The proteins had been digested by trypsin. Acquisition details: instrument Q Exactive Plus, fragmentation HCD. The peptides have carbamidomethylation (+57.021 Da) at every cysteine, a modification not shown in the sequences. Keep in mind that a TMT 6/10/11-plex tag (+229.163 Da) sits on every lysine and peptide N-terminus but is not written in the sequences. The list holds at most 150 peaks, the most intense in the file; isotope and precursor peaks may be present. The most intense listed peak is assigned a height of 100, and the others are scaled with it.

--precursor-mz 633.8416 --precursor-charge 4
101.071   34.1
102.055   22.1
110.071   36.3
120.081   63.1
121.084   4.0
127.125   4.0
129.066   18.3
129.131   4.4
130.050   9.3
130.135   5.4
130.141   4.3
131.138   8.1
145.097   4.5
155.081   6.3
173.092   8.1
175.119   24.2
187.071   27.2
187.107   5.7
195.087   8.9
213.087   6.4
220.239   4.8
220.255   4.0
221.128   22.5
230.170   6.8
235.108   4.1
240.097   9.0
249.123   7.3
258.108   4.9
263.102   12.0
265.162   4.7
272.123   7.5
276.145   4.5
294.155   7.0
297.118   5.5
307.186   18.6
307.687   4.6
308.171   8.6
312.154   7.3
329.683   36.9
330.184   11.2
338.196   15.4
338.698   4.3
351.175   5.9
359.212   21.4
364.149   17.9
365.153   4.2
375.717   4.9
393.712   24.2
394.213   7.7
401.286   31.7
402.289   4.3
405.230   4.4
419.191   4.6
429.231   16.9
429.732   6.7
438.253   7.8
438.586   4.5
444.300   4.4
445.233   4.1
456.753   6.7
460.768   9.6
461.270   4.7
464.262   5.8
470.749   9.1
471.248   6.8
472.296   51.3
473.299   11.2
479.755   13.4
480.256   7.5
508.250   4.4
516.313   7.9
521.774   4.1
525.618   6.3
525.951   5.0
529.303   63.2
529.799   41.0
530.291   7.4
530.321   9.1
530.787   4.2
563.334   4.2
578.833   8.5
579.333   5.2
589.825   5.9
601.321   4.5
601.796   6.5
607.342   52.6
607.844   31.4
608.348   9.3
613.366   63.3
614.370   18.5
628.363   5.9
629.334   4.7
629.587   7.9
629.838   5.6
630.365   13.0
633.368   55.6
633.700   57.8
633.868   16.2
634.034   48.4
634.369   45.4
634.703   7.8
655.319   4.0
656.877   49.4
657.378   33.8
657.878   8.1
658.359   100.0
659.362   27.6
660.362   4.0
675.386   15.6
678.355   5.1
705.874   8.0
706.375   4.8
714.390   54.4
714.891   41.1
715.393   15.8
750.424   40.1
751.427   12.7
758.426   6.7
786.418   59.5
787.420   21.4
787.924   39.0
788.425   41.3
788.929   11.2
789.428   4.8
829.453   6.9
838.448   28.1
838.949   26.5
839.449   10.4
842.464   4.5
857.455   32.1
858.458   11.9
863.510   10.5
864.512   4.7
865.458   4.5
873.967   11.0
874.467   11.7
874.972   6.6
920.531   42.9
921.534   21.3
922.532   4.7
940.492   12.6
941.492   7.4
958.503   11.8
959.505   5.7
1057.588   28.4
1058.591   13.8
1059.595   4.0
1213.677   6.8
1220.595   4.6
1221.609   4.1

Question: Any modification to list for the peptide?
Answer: None.

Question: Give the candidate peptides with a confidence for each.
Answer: {"EIGEQATFDVGVHGIHPDIIR": "99%"}

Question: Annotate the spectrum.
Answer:
ion	m/z
y1	175.119
y3	401.286
y4	516.313
y5	613.366
y5^2	307.186
y6	750.424
y6^2	375.717
y7	863.510
y8	920.531
y8^2	460.768
y9	1057.588
y9^2	529.303
y10^2	578.833
y11	1213.677
y11^2	607.342
y11^3	405.230
y12^2	656.877
y12^3	438.253
y13^2	714.390
y14^2	787.924
y14^3	525.618
y15^2	838.448
y16^2	873.967
b1	359.212
b2	472.296
b4	658.359
b5	786.418
b6	857.455
b7	958.503
b9	1220.595
y13-NH3^2	705.874
y16-NH3^2	865.458
b7-H2O	940.492
a2	444.300
a4	630.365
a5	758.426
precursor-H2O^4	629.334
precursor-NH3^4	629.587
int AT-CO	145.097
int AT-H2O	155.081
int AT	173.092
int GE	187.071
int HG	195.087
int PD	213.087
int TF-CO	221.128
int FD-CO	235.108
int EQ-H2O	240.097
int TF	249.123
int EQ	258.108
int FD	263.102
int DVG	272.123
int GVH	294.155
int HGI	308.171
int GVHG	351.175
int TFD	364.149
int FDVG	419.191
int HGIH	445.233
immonium Q	101.071
immonium E	102.055
immonium H	110.071
immonium F	120.081
intact tag	230.170
reporter ion	127.125
reporter ion	129.131
reporter ion	130.135
reporter ion	130.141
reporter ion	131.138
immonium F M+1	121.084
y5^2 M+1	307.687
int TFD M+1	365.153
y3 M+1	402.289
y12^3 M+1	438.586
y8^2 M+1	461.270
b2 M+1	473.299
y14^3 M+1	525.951
y10^2 M+1	579.333
y11^2 M+1	607.844
y11^2 M+2	608.348
y5 M+1	614.370
precursor-NH3^4 M+1	629.838
y12^2 M+1	657.378
y12^2 M+2	657.878
b4 M+1	659.362
b4 M+2	660.362
y13-NH3^2 M+1	706.375
y13^2 M+1	714.891
y13^2 M+2	715.393
y6 M+1	751.427
b5 M+1	787.420
y14^2 M+1	788.425
y14^2 M+2	788.929
y14^2 M+3	789.428
y15^2 M+1	838.949
y15^2 M+2	839.449
b6 M+1	858.458
y7 M+1	864.512
y16^2 M+1	874.467
y16^2 M+2	874.972
y8 M+1	921.534
y8 M+2	922.532
b7-H2O M+1	941.492
b7 M+1	959.505
y9 M+1	1058.591
y9 M+2	1059.595
b9 M+1	1221.609

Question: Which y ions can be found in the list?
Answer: y1, y3, y4, y5, y6, y7, y8, y9, y10, y11, y12, y13, y14, y15 and y16.

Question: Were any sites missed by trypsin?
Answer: No missed cleavages.

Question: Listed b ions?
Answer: b1, b2, b4, b5, b6, b7 and b9.